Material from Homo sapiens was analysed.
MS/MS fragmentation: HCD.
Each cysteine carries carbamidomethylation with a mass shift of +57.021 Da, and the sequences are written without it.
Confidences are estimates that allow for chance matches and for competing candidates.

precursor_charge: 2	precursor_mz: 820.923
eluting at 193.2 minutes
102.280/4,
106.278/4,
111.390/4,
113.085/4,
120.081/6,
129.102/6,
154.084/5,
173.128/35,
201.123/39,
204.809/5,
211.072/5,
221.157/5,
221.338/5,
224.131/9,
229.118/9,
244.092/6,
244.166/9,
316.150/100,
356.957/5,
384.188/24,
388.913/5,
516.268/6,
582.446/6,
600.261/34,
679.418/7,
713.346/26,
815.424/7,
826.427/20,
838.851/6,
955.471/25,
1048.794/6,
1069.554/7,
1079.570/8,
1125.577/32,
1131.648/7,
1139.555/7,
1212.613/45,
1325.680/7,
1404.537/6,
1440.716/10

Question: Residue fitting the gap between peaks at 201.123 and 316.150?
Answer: The gap amounts to 115.027; the matching residue is aspartate (D) at residue mass 115.027.

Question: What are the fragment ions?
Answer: 384.19 -> y3 | 600.26 -> y5 | 713.35 -> y6 | 826.43 -> y7 | 955.47 -> y8 | 1125.58 -> y10 | 1212.61 -> y11 | 1325.68 -> y12 | 1440.72 -> y13 | 201.12 -> b2 | 316.15 -> b3 | 516.27 -> b5 | 815.42 -> b8 | 229.12 -> y2-H2O | 173.13 -> a2

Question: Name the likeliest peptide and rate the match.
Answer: SLDLSGLELLSEHLD - 99%

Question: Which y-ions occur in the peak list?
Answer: y3, y5, y6, y7, y8, y10, y11, y12 and y13.

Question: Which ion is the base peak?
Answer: The ion b3 accounts for m/z 316.150: the first 3 residues (SLD), charge 1+.

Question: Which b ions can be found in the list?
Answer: b2, b3, b5 and b8.

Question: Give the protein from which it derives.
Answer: Leucine-rich repeat and WD repeat-containing protein 1 (LRWD1, Q9UFC0), residues 25 to 39.